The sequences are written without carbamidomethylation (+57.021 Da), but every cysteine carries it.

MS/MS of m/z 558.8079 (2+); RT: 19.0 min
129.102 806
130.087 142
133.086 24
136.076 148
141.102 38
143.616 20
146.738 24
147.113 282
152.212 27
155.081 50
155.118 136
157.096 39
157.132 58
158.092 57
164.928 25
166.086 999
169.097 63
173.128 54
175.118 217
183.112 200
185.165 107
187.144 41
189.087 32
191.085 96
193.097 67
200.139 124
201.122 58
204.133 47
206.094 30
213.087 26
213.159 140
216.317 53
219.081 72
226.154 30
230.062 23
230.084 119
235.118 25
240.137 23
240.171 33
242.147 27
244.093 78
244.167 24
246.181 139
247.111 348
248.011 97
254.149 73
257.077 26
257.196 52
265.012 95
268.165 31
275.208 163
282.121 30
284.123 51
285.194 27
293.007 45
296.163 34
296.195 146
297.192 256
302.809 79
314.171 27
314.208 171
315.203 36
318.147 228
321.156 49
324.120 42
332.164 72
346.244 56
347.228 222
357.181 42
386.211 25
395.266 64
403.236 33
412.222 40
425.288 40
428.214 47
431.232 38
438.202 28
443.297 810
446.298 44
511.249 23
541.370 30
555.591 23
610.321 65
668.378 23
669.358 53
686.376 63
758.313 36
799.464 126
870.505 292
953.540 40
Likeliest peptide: VM(+15.99)ALQDPAKK
Posterior probability: 99%
Competing matches: none close
Modified residues: oxidation on M2 | Chemical formula: C48H85N13O15S | Mass error: +0.3 ppm | Backbone bonds with an ion: 7 of 9 | Protein match: Tryptophan--tRNA ligase (trpS, B4F0B6) | Position in protein: 194-203 | Organism: Proteus mirabilis | Order taken from the database: V1-M2, Q5-D6
Fragment ions: [(129.102, "y1-H2O"), (130.087, "y1-NH3"), (147.113, "y1"), (183.112, "b2-CH4SO"), (247.111, "b2"), (254.149, "b3-CH4SO"), (257.196, "y2-H2O"), (275.208, "y2"), (284.123, "internal-DPA"), (297.192, "internal-PAK"), (318.147, "b3"), (332.164, "internal-M(+15.99)AL"), (346.244, "y3"), (403.236, "a4"), (425.288, "y4-H2O"), (428.214, "internal-ALQD"), (431.232, "b4"), (443.297, "y4"), (610.321, "b6-CH4SO"), (668.378, "y6-H2O"), (669.358, "y6-NH3"), (686.376, "y6"), (799.464, "y7"), (870.505, "y8"), (953.540, "y9-CH4SO")]

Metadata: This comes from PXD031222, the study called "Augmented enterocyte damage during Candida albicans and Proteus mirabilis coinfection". Species in the dataset: Candida albicans and Proteus mirabilis HI4320. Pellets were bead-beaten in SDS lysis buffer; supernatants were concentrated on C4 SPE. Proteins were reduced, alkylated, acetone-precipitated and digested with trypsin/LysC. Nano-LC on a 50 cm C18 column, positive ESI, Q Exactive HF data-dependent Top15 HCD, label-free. Sample details: strain: HI4320; medium: KBM cell culture medium; treatment: none (unconditioned medium); time: 5 h. The proteins were cleaved with trypsin. The peptides were measured on Q Exactive HF.